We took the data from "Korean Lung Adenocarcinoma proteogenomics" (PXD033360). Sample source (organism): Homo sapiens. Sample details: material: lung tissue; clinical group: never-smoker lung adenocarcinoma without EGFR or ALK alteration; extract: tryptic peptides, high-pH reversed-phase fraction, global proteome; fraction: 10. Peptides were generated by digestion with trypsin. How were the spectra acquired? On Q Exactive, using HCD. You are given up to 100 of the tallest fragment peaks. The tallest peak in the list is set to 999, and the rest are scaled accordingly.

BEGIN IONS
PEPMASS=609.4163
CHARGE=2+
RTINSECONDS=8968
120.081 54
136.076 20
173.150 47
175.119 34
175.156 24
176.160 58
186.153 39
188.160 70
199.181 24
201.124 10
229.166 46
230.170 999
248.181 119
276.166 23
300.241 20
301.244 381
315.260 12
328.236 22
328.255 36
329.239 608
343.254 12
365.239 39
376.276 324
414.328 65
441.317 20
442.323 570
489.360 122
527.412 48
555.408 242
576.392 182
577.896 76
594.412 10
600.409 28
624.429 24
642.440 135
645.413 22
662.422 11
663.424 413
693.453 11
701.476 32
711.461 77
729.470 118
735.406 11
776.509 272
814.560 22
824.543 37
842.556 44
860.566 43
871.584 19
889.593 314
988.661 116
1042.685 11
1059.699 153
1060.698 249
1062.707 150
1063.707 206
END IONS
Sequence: [TMT6plex]-VLISSLK[TMT6plex], probability 0.50; alternatively [TMT6plex]-VILSSLK[TMT6plex], probability 0.50
Identified fragments for the leading candidate:
  376.28 y1 +K[TMT6plex]
  489.36 y2 +L
  576.39 y3 +S
  663.42 y4 +S
  776.51 y5 +I
  889.59 y6 +L
  329.24 b1 +[TMT6plex]-V
  442.32 b2 +L
  555.41 b3 +I
  642.44 b4 +S
  729.47 b5 +S
  842.56 b6 +L
  645.41 y4-H2O
  871.58 y6-H2O
  624.43 b4-H2O
  711.46 b5-H2O
  824.54 b6-H2O
  301.24 a1
  414.33 a2
  527.41 a3
  701.48 a5
  814.56 a6
  600.41 precursor-H2O++
  201.12 internal IS
  230.17 cleaved tag